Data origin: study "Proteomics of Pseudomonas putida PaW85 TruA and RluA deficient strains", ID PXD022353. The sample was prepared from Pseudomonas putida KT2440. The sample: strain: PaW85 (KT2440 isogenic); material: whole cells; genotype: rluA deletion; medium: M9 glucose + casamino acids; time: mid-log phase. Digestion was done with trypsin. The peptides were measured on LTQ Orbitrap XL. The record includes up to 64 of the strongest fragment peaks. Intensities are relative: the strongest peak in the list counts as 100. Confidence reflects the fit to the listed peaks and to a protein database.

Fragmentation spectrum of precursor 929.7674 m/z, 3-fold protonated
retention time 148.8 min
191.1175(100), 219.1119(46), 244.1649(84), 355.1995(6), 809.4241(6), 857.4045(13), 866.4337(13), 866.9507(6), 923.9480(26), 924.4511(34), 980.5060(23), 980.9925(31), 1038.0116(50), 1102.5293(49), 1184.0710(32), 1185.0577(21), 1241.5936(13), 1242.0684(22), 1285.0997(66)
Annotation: 191.1175 (a_2) | 219.1119 (b_2) | 244.1649 (y_2) | 355.1995 (y_3-H2O) | 866.4337 (y_14(2+)) | 923.9480 (y_15(2+)) | 924.4511 (y_15(2+) 13C) | 980.5060 (y_16(2+)) | 1038.0116 (y_17(2+)) | 1102.5293 (y_18(2+)) | 1184.0710 (y_19(2+)) | 1241.5936 (y_20(2+)) | 1285.0997 (y_21(2+))
Rank 1: AFSDYEDLDDNYQKRPSAWIEPK
Posterior probability: 90%
Not ruled out: none close
Error: -0.7 ppm
From protein: Glucans biosynthesis protein G (opgG, Q88D03)
Position in protein: 313-335
Species: Pseudomonas putida